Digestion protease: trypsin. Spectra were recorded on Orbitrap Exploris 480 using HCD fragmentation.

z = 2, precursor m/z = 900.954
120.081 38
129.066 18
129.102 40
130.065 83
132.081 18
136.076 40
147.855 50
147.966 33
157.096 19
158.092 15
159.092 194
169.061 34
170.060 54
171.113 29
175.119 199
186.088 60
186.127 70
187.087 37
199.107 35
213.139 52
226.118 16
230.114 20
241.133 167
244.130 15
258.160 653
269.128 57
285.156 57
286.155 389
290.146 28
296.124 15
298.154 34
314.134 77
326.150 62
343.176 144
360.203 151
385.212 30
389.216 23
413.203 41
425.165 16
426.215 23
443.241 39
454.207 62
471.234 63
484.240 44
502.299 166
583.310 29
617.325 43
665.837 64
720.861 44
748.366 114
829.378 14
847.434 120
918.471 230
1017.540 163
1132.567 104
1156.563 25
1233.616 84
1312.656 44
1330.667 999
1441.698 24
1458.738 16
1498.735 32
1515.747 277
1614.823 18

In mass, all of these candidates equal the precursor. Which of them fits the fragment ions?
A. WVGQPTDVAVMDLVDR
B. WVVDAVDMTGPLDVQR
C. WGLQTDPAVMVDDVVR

Best fit: A

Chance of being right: 0.99
Fragment annotation:
ion	m/z
VG-CO internal	129.102
VG internal	157.096
y_1-NH3	158.092
Imm-W	159.092
VA internal	171.113
y_1	175.119
GQ internal	186.088
PT internal	199.107
QP internal	226.118
a_2	258.160
VGQ internal	285.156
b_2	286.155
y_2	290.146
PTD-H2O internal	296.124
PTD internal	314.134
b_3	343.176
y_3	389.216
PTDV internal	413.203
a_4	443.241
b_4-NH3	454.207
b_4	471.234
PTDVA internal	484.240
y_4	502.299
PTDVAV internal	583.310
y_5	617.325
y_12++	665.837
y_13-H2O++	720.861
y_6	748.366
y_7	847.434
y_8	918.471
y_9	1017.540
y_10	1132.567
y_11	1233.616
y_12-H2O	1312.656
y_12	1330.667
y_13-NH3	1441.698
y_13	1458.738
y_14	1515.747
y_15	1614.823